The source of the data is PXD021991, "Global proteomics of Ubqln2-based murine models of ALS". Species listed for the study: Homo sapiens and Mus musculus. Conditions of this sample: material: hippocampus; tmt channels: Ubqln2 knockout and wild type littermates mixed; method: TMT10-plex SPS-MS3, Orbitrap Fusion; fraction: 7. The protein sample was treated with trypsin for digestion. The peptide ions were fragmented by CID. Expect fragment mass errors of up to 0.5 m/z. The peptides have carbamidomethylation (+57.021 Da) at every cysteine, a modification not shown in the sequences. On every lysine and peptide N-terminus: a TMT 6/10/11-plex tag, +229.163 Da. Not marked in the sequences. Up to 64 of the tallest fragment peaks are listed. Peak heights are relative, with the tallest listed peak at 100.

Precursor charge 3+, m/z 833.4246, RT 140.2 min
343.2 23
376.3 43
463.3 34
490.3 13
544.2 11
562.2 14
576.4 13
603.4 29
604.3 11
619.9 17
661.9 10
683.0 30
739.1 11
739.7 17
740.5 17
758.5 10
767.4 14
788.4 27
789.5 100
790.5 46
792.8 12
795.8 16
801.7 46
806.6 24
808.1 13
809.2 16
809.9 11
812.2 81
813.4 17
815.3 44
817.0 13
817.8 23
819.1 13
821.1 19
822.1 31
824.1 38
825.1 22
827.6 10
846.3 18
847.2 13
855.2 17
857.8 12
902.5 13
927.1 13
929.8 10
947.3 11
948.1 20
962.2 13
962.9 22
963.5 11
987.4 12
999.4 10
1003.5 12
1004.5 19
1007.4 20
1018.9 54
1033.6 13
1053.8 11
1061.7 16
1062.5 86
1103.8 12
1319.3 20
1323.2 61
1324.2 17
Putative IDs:
#1 QFM(+15.99)CSHSDGSLTLWNLK (confidence 0.98)
Modified residues: oxidation on M3
Formula: C104[13C]8H174N26[15N]2O32S2
Theoretical neutral mass: 2497.2499 Da
Error: +0.8 ppm
Explained intensity: 28%
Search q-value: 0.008
What each peak is:
| m/z | ion |
|---|---|
| 376.3 | y1 |
| 562.2 | b7++ |
| 603.4 | y3 |
| 604.3 | y3 M+1 |
| 619.9 | b8++ |
| 789.5 | y4 |
| 790.5 | y4 M+1 |
| 812.2 | b4 |
| 813.4 | b4 M+1 |
| 827.6 | precursor-H2O+++ |
| 855.2 | b13++ |
| 902.5 | y5 |
| 1003.5 | y6 |